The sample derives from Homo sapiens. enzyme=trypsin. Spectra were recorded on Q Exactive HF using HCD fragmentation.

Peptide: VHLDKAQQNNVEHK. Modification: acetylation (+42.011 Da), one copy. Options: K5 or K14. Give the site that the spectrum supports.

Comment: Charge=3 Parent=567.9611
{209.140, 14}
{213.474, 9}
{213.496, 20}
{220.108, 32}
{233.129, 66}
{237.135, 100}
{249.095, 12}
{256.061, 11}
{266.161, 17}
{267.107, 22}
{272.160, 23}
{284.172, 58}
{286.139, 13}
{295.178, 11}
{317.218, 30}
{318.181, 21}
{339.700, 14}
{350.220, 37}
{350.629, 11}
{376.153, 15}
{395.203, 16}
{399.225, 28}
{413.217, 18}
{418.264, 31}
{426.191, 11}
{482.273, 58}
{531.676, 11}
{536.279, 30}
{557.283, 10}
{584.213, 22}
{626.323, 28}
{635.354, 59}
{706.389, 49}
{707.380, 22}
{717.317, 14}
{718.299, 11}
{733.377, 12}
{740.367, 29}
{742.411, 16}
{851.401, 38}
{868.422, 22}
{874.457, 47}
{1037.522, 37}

The modification sits at K5, so the peptide is VHLDK(ac)AQQNNVEHK. Localization to K5 is in line with y2 at 284.172, b5 at 635.354 and b6 at 706.389; localization to K14 is not.

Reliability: 0.99
Ion assignments: [(209.140, "a2"), (233.129, "b4²⁺"), (237.135, "b2"), (266.161, "y2-H2O"), (267.107, "internal EH"), (284.172, "y2"), (286.139, "internal DK(ac)"), (318.181, "b5²⁺"), (350.220, "b3"), (395.203, "y3-H2O"), (399.225, "internal LDK(ac)"), (413.217, "y3"), (626.323, "y5"), (635.354, "b5"), (706.389, "b6"), (733.377, "y12²⁺"), (740.367, "y6"), (851.401, "y7-NH3"), (868.422, "y7")]